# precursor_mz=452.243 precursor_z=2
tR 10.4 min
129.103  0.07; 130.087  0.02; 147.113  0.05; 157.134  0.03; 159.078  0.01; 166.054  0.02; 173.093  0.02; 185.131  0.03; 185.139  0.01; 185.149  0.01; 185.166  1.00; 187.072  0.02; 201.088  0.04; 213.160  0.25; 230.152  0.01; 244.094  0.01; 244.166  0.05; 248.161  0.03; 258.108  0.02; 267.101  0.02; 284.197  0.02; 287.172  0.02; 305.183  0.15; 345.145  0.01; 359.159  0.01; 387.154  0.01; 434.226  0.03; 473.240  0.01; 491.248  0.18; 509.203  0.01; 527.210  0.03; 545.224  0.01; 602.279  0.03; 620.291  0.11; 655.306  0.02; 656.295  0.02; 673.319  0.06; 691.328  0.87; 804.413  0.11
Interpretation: VIAEGEGTK
Confidence in the match: 99%
Share of listed intensity explained: 92%; Observed mass: 902.471 Da; Stretches of unproven order: none
Assigned peaks: y1-H2O (129.103) | y1-NH3 (130.087) | y1 (147.113) | GT internal (159.078) | AE-CO internal (173.093) | a2 (185.166) | EG internal (187.072) | AE internal (201.088) | b2 (213.160) | y2-H2O (230.152) | GEG internal (244.094) | y2 (248.161) | AEG internal (258.108) | b3 (284.197) | y3-H2O (287.172) | y3 (305.183) | GEGT internal (345.145) | AEGE internal (387.154) | y4 (434.226) | y5-H2O (473.240) | y5 (491.248) | y6-H2O (602.279) | y6 (620.291) | y7-H2O (673.319) | y7 (691.328) | y8 (804.413)

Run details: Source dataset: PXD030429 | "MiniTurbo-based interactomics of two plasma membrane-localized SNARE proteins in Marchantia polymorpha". Sample species: Marchantia polymorpha. Streptavidin or Myc-Trap pulldown, on-bead trypsin digestion, stage-tip desalting; nanoLC C18 (EASY-nLC) coupled to Q Exactive (Plus), DDA Top10/Top15 HCD. Enzyme used for proteolysis: trypsin. Instrument used: Q Exactive. Fragmentation used: HCD.